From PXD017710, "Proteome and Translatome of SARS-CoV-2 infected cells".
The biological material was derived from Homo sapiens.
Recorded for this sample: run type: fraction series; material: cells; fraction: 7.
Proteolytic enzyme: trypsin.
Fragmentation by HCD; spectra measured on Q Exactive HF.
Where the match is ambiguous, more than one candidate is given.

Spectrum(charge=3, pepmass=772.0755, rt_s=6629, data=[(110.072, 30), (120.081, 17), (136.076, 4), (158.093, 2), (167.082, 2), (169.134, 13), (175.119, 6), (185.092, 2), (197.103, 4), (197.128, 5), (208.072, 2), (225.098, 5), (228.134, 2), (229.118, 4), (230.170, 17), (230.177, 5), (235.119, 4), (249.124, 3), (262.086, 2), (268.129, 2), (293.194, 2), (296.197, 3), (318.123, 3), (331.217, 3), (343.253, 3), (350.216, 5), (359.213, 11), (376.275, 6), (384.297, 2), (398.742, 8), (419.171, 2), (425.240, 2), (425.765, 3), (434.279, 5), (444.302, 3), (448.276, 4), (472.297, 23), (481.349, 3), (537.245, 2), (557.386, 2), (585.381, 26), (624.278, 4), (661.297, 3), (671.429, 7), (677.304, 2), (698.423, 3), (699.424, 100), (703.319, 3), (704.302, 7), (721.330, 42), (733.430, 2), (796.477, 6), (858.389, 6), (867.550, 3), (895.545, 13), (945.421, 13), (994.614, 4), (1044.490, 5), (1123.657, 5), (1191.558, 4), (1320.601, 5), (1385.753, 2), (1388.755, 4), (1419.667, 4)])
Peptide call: (tmt)-ELLNPVVEFVSHPSTTC(cam)R (prob. 0.99)
Modified residues: a TMT 6/10/11-plex tag on the N-terminus and carbamidomethylation on C17
Formula: C99[13C]4H165N26[15N]O31S
Theoretical neutral mass: 2313.1990 Da
Precursor error: +2.4 ppm
Share of listed intensity explained: 86%
Backbone bonds with an ion: 15 of 17
Protein's organism: Homo sapiens
Precursor neutral mass: 2313.205 Da
Order not fixed by the main ion series: T15-C17
Assignments:
- 110.072: H immonium
- 120.081: F immonium
- 158.093: y1-NH3
- 167.082: internal-PS-H2O
- 169.134: internal-PV-CO
- 175.119: y1
- 185.092: internal-PS
- 197.103: internal-SH-CO
- 197.128: internal-PV
- 225.098: internal-SH
- 228.134: internal-LN
- 229.118: internal-VE
- 230.170: whole tag
- 235.119: internal-HP
- 262.086: internal-TC(cam)
- 296.197: internal-PVV
- 318.123: y2-NH3
- 331.217: a1
- 359.213: b1
- 419.171: y3-NH3
- 425.240: internal-PVVE
- 444.302: a2
- 472.297: b2
- 537.245: y4
- 557.386: a3
- 585.381: b3
- 624.278: y5
- 671.429: a4
- 699.424: b4
- 703.319: y6-H2O
- 704.302: y6-NH3
- 721.330: y6
- 796.477: b5
- 858.389: y7
- 867.550: a6
- 895.545: b6
- 945.421: y8
- 994.614: b7
- 1044.490: y9
- 1123.657: b8
- 1191.558: y10
- 1320.601: y11
- 1419.667: y12